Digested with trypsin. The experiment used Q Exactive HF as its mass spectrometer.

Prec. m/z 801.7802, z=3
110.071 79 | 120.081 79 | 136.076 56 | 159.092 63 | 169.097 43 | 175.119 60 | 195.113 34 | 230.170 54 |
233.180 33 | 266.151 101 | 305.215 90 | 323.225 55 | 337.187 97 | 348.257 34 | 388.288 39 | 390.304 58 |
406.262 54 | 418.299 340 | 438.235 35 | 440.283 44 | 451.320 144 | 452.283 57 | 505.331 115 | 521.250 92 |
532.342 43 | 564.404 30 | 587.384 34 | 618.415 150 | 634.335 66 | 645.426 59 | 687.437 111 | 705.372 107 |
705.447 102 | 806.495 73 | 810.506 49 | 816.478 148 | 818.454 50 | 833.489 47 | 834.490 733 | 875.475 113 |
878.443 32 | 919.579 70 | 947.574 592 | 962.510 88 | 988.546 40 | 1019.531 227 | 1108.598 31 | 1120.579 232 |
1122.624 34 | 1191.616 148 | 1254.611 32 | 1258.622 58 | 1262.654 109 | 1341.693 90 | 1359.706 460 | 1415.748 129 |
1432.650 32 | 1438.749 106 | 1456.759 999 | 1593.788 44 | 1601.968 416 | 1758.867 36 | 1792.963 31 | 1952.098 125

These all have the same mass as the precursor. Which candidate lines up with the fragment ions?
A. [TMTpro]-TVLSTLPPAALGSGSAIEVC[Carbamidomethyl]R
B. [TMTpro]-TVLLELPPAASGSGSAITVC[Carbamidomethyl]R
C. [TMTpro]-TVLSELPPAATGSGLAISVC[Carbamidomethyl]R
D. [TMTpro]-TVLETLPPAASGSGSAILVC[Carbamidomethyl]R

C. Looking at matched b and y ions, we get 7 for A, 4 for B, 19 for C and 9 for D.

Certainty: confident
Assignments: 169.097 int. PA | 175.119 y1 | 195.113 int. PP | 266.151 int. PPA | 305.215 tag ion | 337.187 int. PPAA | 406.262 b1 | 438.235 int. PPAAT | 505.331 b2 | 521.250 y4 | 618.415 b3 | 634.335 y5 | 687.437 b4-H2O | 705.372 y6 | 705.447 b4 | 806.495 a5 | 816.478 b5-H2O | 818.454 y7 | 834.490 b5 | 875.475 y8 | 919.579 a6 | 947.574 b6 | 962.510 y9 | 1019.531 y10 | 1120.579 y11 | 1191.616 y12 | 1262.654 y13 | 1341.693 y14-H2O | 1359.706 y14 | 1438.749 y15-H2O | 1456.759 y15 | 1952.098 b18-H2O